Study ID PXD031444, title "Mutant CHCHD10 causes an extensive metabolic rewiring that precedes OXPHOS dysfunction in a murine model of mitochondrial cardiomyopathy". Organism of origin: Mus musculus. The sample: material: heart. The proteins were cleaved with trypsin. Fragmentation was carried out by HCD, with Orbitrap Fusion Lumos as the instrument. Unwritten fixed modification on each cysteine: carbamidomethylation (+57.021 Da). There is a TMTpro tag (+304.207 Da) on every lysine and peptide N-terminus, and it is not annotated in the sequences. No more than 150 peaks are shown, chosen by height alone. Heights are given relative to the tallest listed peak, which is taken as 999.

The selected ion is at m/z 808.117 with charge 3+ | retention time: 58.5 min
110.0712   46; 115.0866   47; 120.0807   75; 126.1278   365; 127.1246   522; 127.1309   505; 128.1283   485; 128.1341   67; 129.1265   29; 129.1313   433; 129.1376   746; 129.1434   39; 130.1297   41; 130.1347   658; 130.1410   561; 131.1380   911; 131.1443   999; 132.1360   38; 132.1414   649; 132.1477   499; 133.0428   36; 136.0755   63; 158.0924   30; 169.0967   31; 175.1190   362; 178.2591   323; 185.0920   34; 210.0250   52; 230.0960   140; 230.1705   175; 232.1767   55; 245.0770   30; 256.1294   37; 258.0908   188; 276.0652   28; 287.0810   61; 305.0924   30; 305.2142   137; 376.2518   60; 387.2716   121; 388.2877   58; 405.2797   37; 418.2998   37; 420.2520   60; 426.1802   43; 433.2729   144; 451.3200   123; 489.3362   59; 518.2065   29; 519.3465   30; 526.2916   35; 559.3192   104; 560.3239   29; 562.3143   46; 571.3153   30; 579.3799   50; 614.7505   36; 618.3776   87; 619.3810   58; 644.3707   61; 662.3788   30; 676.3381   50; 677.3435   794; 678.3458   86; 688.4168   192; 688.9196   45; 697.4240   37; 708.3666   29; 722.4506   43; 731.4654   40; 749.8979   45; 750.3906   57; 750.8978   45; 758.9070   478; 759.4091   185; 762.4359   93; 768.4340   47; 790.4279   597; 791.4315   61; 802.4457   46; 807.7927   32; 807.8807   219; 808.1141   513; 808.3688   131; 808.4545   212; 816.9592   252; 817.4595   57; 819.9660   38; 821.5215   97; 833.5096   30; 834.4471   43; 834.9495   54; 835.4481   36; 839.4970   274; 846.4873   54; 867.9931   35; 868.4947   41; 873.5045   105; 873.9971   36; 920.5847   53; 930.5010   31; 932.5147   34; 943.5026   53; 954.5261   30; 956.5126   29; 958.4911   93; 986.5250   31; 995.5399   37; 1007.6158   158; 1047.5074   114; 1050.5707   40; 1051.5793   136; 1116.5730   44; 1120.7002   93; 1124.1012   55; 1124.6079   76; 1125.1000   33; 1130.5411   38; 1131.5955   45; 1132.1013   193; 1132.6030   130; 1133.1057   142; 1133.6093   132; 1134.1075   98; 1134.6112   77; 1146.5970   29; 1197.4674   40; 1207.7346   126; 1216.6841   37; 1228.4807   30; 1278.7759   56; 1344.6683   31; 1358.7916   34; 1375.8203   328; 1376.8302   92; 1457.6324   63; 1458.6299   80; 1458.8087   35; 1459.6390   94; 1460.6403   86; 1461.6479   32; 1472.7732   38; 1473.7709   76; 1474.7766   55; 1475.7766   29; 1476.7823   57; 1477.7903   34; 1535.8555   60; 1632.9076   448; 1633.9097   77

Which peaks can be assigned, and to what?
y1 = 175.1190; y3 = 722.4506; y4 = 821.5215; y5 = 920.5847; y6 = 1007.6158; y7 = 1120.7002; y8 = 1207.7346; y9 = 1278.7759; y10 = 1375.8203; y10^2+ = 688.4168; y11 = 1535.8555; y11^2+ = 768.4340; y12 = 1632.9076; y12^2+ = 816.9592; y13^2+ = 873.5045; y15^2+ = 995.5399; b1 = 433.2729; b2 = 562.3143; b3 = 677.3435; b4 = 790.4279; b6 = 1047.5074; y1-NH3 = 158.0924; y10-NH3 = 1358.7916; y15-H2O^2+ = 986.5250; a1 = 405.2797; a4 = 762.4359; parent-NH3^3+ = 802.4457; parent^3+ = 808.1141; internal PA = 169.0967; internal PC-CO = 230.0960; internal ED = 245.0770; internal PAS = 256.1294; internal PC = 258.0908; internal PCPA = 426.1802; imm. C(cam) = 133.0428; whole tag = 305.2142; tag reporter = 126.1278; tag reporter = 127.1246; tag reporter = 127.1309; tag reporter = 128.1283; tag reporter = 128.1341; tag reporter = 129.1265; tag reporter = 129.1313; tag reporter = 129.1376; tag reporter = 129.1434; tag reporter = 130.1297; tag reporter = 130.1347; tag reporter = 130.1410; tag reporter = 131.1380; tag reporter = 131.1443; tag reporter = 132.1360; tag reporter = 132.1414; tag reporter = 132.1477; b3 iso1 = 678.3458; y10^2+ iso1 = 688.9196; b4 iso1 = 791.4315; parent^3+ iso1 = 808.4545; y12^2+ iso1 = 817.4595; y10 iso1 = 1376.8302; y12 iso1 = 1633.9097

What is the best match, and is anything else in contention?
QEDIPCPASLSVVKDR
How sure: almost certain, 99%

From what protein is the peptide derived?
Caveolae-associated protein 4 (Cavin4, A2AMM0), residues 136 to 151.